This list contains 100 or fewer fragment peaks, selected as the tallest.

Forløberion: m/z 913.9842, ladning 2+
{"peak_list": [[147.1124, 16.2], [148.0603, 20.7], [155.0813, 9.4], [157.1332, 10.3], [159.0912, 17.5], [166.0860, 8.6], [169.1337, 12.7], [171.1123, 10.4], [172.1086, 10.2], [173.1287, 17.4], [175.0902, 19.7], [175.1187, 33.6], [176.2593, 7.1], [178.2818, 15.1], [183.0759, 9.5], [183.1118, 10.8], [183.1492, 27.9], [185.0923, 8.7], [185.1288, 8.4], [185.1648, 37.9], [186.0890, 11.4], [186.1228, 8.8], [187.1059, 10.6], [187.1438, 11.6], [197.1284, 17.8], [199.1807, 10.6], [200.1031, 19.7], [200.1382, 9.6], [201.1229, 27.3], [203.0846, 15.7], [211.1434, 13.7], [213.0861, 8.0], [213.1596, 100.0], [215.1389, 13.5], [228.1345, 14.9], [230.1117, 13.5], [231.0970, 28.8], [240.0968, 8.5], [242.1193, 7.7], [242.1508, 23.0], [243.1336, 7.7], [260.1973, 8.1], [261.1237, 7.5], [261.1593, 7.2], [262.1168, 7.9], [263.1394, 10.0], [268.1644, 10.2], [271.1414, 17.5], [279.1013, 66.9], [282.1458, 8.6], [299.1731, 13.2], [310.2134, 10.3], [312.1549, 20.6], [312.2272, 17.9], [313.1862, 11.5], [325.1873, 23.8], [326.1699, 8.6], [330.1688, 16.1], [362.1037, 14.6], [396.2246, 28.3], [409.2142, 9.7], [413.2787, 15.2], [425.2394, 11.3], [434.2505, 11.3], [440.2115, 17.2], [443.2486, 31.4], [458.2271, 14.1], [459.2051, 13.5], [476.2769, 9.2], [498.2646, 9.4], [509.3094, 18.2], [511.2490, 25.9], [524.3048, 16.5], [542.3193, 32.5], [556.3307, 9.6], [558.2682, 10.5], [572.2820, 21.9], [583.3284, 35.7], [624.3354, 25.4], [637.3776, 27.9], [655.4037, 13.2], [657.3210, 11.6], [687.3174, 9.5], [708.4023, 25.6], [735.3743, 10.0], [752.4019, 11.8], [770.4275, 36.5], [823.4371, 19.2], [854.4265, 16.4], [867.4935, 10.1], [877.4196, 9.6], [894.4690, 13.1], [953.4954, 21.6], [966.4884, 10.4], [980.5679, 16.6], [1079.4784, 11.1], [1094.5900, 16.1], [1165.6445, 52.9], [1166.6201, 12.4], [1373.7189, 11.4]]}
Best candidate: VIVTEIDPINALQAAME, uncertain, 50% or VLVTEIDPINALQAAME, uncertain, 50%
Measured neutral mass: 1825.954 Da
What each peak is, assuming the first:
148.06 → y1
279.10 → y2
213.16 → b2
312.23 → b3
413.28 → b4
542.32 → b5
655.40 → b6
770.43 → b7
980.57 → b9
1165.64 → b11
524.30 → b5-H2O
185.16 → a2
271.14 → internal QAA
299.17 → internal INA
312.15 → internal VTE-H2O
313.19 → internal ALQ
325.19 → internal PIN
326.17 → internal IDP
330.17 → internal VTE
396.22 → internal PINA
440.21 → internal DPIN
443.25 → internal IVTE
459.21 → internal TEID
509.31 → internal PINAL

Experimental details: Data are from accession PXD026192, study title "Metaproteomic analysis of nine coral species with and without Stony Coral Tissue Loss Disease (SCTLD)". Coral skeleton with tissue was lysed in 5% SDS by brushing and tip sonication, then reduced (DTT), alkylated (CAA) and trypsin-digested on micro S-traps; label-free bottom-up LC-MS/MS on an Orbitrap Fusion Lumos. Proteins were digested with trypsin. Instrument | Orbitrap Fusion Lumos.